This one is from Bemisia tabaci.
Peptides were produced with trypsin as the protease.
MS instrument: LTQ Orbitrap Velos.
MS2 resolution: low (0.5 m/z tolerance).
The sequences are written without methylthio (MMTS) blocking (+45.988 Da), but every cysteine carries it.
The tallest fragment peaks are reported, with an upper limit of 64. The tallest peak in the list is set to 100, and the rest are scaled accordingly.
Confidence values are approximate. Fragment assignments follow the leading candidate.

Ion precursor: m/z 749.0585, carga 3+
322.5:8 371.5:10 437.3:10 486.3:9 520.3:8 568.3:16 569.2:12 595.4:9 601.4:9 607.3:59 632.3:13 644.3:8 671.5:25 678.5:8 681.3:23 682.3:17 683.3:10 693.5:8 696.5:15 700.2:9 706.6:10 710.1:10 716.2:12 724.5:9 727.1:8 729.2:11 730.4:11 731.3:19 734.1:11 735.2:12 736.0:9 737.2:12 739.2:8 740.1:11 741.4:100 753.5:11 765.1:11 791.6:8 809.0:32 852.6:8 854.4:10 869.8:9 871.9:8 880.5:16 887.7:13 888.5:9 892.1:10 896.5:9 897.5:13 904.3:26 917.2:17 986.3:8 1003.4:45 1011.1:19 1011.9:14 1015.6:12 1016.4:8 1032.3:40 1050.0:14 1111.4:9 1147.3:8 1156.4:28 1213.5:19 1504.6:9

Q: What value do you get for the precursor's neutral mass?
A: The calculation (m/z − 1.00728) × 3 returns 2244.154 Da.

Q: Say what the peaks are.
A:
| m/z | ion |
|---|---|
| 486.3 | y(4) |
| 607.3 | y(11)++ |
| 644.3 | y(6) |
| 671.5 | y(12)++ |
| 696.5 | b(12)++ |
| 741.4 | y(7) |
| 854.4 | y(8) |
| 880.5 | b(16)++ |
| 892.1 | y(16)++ |
| 904.3 | b(8) |
| 1003.4 | y(9) |
| 1032.3 | b(9) |
| 1050.0 | b(19)++ |
| 1111.4 | b(10)-H2O |
| 1213.5 | y(11) |
| 1504.6 | b(13) |

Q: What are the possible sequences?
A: {"DVTFTNLIQPICLPSAPEIK": "99%"}